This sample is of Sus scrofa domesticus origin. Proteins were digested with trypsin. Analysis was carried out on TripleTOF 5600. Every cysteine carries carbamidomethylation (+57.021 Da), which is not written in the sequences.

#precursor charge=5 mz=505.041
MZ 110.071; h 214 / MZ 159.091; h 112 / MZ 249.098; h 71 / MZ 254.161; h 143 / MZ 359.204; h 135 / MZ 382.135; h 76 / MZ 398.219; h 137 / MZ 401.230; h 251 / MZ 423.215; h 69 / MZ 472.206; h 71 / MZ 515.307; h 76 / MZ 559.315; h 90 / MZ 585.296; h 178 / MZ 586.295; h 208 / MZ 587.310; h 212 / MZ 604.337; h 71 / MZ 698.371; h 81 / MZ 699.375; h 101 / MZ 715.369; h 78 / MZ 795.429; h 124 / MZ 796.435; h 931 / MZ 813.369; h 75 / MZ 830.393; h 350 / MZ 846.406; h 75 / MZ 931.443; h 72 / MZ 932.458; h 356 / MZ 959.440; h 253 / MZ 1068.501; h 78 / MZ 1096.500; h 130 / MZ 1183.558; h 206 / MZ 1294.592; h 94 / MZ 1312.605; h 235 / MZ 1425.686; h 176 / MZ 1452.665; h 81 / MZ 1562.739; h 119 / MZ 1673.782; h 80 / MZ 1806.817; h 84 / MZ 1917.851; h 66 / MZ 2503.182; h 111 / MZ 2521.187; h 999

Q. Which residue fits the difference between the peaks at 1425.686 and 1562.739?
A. The gap amounts to 137.053; the matching residue is histidine (H) at residue mass 137.059.

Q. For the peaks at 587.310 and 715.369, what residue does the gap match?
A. Measured gap 128.059 versus residue mass 128.059: a match to glutamine (Q).

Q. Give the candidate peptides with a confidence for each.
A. RPFWQDEHIEGGHSNTDRPSR
Match confidence: 99%

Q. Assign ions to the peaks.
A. 110.071 imm. H | 159.091 imm. W | 254.161 b2 | 359.204 y3 | 382.135 int DEH | 401.230 b3 | 423.215 y7^2 | 515.307 y4 | 559.315 a4 | 587.310 b4 | 715.369 b5 | 813.369 b6-NH3 | 830.393 b6 | 846.406 y15^2 | 931.443 a7 | 932.458 y8 | 959.440 b7 | 1068.501 a8 | 1096.500 b8 | 1183.558 y11 | 1294.592 y12-H2O | 1312.605 y12 | 1425.686 y13 | 1452.665 b12 | 1562.739 y14 | 1673.782 y15-H2O | 1806.817 y16 | 1917.851 y17-NH3 | 2521.187 precursor